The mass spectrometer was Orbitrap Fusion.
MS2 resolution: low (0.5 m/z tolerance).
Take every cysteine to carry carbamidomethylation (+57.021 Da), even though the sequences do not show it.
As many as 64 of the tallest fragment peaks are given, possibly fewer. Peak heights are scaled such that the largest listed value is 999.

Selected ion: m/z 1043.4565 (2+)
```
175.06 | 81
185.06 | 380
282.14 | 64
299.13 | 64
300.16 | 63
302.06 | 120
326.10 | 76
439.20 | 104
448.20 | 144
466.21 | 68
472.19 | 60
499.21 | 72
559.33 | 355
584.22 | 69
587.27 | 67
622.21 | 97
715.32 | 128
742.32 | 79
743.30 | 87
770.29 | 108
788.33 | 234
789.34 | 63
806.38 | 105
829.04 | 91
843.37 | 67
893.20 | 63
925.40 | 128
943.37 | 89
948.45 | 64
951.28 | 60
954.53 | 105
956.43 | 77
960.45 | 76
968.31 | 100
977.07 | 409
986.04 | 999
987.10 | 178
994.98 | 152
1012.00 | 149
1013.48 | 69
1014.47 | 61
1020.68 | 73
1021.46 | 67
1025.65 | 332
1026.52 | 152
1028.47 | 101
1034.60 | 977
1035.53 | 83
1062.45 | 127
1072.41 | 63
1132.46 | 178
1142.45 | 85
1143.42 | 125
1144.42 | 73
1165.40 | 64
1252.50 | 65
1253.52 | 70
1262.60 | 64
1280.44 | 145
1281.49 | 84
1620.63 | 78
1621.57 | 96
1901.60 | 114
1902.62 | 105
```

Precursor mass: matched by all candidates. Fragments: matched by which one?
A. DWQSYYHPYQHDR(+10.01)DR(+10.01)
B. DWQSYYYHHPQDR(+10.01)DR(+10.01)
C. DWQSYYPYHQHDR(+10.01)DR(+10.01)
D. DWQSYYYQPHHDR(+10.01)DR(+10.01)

B; DWQSYYYHHPQDR(+10.01)DR(+10.01).

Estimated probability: 99%
Peak annotations: 185.06 (y1), 282.14 (y2-H2O), 302.06 (b2), 448.20 (y3-H2O), 466.21 (y3), 472.19 (y7²⁺), 499.21 (b4-H2O), 622.21 (y9²⁺), 788.33 (y6-H2O), 806.38 (y6), 829.04 (y12²⁺), 843.37 (b6), 925.40 (y7-H2O), 943.37 (y7), 951.28 (b14²⁺), 977.07 (y14-H2O²⁺), 986.04 (y14²⁺), 1034.60 (precursor-H2O²⁺), 1062.45 (y8-H2O), 1143.42 (b8), 1144.42 (b8 iso1), 1252.50 (a9), 1280.44 (b9), 1281.49 (b9 iso1), 1620.63 (b12), 1621.57 (b12 iso1), 1901.60 (b14), 1902.62 (b14 iso1)